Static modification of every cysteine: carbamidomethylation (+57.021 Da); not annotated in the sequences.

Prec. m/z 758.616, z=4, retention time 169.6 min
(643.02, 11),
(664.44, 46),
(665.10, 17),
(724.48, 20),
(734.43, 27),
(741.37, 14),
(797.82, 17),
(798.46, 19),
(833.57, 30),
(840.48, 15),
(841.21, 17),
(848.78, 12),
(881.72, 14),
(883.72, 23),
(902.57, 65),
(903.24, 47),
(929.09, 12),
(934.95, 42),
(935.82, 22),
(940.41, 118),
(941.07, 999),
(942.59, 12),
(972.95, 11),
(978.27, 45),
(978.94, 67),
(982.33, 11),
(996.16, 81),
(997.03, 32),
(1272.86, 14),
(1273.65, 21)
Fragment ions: y14^2 = 833.57 | y17^2 +PEV = 996.16 | y17^3 = 664.44 | y23^3 = 902.57 | y25^3 +LN = 978.27 | b16^2 or y24^3 = 940.41
Best hit: VLNGEYDHIPEVAFYMVGHIEEVDQK
Match probability: 99%
Mods: none
Elemental formula: C137H203N33O43S
Theoretical neutral mass: 3030.4433 Da
Bonds covered: 4 of 25
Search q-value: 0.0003
Precursor neutral mass: 3030.435 Da

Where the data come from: Species of origin: Magallana gigas. Sample conditions: material: gill mitochondria; extract: phosphoprotein-enriched mitochondrial proteins. Proteins were proteolysed with trypsin. These are CID spectra. Low-resolution MS/MS; allow 0.5 m/z on fragment masses.